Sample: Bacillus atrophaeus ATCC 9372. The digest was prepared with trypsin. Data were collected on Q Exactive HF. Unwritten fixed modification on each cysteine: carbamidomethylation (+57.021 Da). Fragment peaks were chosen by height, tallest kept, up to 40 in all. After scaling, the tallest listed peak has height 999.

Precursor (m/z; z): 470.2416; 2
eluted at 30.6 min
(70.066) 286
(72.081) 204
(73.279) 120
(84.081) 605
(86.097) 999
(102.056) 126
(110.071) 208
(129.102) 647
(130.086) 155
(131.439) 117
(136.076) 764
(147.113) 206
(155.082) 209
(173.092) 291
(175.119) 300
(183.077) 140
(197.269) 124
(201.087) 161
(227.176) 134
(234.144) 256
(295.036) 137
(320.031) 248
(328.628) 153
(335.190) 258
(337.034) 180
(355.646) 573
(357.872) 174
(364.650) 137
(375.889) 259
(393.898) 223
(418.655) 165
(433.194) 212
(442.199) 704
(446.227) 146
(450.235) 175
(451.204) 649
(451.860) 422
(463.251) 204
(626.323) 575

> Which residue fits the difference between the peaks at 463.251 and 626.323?
The gap amounts to 163.072; the matching residue is tyrosine (Y) at residue mass 163.063.

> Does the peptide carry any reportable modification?
No, there is none to report.

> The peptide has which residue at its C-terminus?
Residue: lysine (K).

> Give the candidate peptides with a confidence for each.
EALYQTSK
Certainty: 99%

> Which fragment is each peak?
y(1) at 147.113, y(2) at 234.144, y(3) at 335.190, y(4) at 463.251, y(5) at 626.323, b(2) at 201.087, y(1)-18 at 129.102, y(1)-17 at 130.086, y(4)-17 at 446.227, b(2)-18 at 183.077, a(1) at 102.056, a(2) at 173.092, imm(K-17) at 84.081, imm(L/I) at 86.097, imm(Y) at 136.076